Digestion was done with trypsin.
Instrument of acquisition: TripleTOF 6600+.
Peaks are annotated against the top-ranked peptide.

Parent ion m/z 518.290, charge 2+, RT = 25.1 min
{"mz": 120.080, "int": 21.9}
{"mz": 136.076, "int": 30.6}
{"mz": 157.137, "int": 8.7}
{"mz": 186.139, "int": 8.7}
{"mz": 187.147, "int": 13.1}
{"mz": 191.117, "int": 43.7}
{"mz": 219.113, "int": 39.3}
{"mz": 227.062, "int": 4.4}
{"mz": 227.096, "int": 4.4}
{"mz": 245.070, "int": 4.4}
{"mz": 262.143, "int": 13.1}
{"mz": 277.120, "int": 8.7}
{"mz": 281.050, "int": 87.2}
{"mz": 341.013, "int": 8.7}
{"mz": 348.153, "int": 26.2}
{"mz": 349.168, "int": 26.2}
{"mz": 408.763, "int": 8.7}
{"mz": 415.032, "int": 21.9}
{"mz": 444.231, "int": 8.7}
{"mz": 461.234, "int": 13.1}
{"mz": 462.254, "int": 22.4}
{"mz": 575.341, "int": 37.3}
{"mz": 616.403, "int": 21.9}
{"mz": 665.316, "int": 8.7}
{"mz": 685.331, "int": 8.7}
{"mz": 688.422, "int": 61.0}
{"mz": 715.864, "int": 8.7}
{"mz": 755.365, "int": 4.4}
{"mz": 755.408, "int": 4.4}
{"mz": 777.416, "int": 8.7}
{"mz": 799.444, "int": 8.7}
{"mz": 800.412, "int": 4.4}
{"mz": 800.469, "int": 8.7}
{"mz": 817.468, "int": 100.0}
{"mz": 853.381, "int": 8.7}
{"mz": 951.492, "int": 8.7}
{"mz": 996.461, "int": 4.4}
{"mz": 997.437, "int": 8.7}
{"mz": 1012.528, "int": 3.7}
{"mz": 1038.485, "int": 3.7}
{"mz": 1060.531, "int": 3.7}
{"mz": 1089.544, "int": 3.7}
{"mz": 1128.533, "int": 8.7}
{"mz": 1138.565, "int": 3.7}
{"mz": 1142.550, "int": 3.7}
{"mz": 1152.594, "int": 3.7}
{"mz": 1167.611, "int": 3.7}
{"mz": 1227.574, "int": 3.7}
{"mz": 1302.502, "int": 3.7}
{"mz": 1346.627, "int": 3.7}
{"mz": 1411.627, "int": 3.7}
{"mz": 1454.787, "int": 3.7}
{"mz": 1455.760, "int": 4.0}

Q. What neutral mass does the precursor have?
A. In daltons, 1034.565, from (m/z − 1.00728) × 2.

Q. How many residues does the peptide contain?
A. Residue count: 9.

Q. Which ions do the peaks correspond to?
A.
817.468  y7+
688.422  y6+
191.117  a2+
219.113  b2+
575.341  y5+
348.153  b3+
349.168  y3+
462.254  y4+
120.080  imm F
262.143  y2+
461.234  b4+
277.120  int FE
799.444  y7-H2O+

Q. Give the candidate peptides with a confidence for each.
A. AFELILSDK - 0.99

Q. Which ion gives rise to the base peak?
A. The m/z 817.468 peak is y7+, meaning the last 7 residues (ELILSDK), charge 1+.

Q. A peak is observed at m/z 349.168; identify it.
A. m/z 349.168 = y3+; the last 3 residues (SDK), charge 1+.

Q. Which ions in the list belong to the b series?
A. b2, b3 and b4.

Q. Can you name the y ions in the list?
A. y2, y3, y4, y5, y6 and y7.